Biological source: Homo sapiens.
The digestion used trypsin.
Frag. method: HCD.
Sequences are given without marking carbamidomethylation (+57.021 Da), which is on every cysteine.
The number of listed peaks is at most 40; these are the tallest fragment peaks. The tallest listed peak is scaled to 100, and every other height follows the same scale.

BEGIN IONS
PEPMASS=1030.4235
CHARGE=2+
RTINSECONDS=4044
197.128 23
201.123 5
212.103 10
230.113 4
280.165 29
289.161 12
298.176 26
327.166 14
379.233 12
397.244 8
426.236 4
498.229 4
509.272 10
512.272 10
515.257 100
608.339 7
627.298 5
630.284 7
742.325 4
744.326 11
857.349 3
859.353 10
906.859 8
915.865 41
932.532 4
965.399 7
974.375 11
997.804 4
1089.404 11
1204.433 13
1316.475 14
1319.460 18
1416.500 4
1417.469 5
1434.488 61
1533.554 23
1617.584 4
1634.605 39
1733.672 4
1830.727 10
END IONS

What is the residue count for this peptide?
The peptide is 18 residues long.

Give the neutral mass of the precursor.
Subtract 1.00728 from the m/z and multiply the result by 2: 2058.832 Da.

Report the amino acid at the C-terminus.
Arginine, i.e. R.

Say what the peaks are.
289.161	y2
515.257	y4
630.284	y5
744.326	y6
859.353	y7
974.375	y8
1089.404	y9
1204.433	y10
1319.460	y11
1434.488	y12
1533.554	y13
1634.605	y14
1733.672	y15
1830.727	y16
915.865	y16++
965.399	y17++
230.113	b2
327.166	b3
426.236	b4
498.229	y4-NH3
1417.469	y12-NH3
1617.584	y14-NH3
906.859	y16-H2O++
212.103	b2-H2O
509.272	b5-H2O
608.339	b6-H2O
197.128	int VP
201.123	int VT
280.165	int PVT-H2O
298.176	int PVT
397.244	int VPVT
512.272	int PVTVD
627.298	int PVTVDD

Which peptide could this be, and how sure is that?
[+43.0058]-SVPVTVDDDDDDNDPENR (confidence 99%)

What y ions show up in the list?
y2, y4, y5, y6, y7, y8, y9, y10, y11, y12, y13, y14, y15, y16 and y17.

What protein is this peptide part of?
Transcriptional regulator ATRX (ATRX, P46100), residues 1253 to 1270.

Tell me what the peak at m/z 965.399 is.
m/z 965.399: y17++, the last 17 residues (VPVTVDDDDDDNDPENR), charge 2+.

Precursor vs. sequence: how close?
Error in ppm: +3.6 (calculated m/z 1030.4198).